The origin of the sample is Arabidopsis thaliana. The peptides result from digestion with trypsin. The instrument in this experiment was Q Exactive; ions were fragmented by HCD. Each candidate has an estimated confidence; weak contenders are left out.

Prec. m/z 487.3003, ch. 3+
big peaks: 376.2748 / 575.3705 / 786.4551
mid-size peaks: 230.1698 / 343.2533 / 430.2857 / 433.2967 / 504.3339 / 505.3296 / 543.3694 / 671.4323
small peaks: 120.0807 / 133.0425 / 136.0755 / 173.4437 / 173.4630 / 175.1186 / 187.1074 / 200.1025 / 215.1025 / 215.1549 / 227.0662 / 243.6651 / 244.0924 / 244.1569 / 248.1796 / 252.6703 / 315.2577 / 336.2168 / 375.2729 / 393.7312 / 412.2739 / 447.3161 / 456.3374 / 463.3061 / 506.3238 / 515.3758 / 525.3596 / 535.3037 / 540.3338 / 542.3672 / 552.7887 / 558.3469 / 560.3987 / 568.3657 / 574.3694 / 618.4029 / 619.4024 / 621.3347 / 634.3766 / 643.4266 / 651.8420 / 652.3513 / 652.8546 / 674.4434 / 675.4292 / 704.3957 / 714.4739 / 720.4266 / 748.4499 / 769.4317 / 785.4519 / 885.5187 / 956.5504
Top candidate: [TMT6plex]-ISLQDVAQK[TMT6plex] (0.99)
Precursor error: -1.4 ppm; Explained intensity: 73%; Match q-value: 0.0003; Order not shown by the fragments: none
Fragment ions:
m/z 187.1074: internal-DV-28
m/z 200.1025: internal-AQ
m/z 215.1025: internal-DV
m/z 230.1698: intact tag
m/z 244.0924: internal-QD
m/z 244.1569: y2-17^2
m/z 252.6703: y2^2
m/z 315.2577: a1
m/z 343.2533: b1
m/z 376.2748: y1
m/z 412.2739: b2-18
m/z 430.2857: b2
m/z 504.3339: y2
m/z 515.3758: a3
m/z 525.3596: b3-18
m/z 543.3694: b3
m/z 558.3469: y3-17
m/z 575.3705: y3
m/z 671.4323: b4
m/z 674.4434: y4
m/z 769.4317: b5-17
m/z 786.4551: b5
m/z 885.5187: b6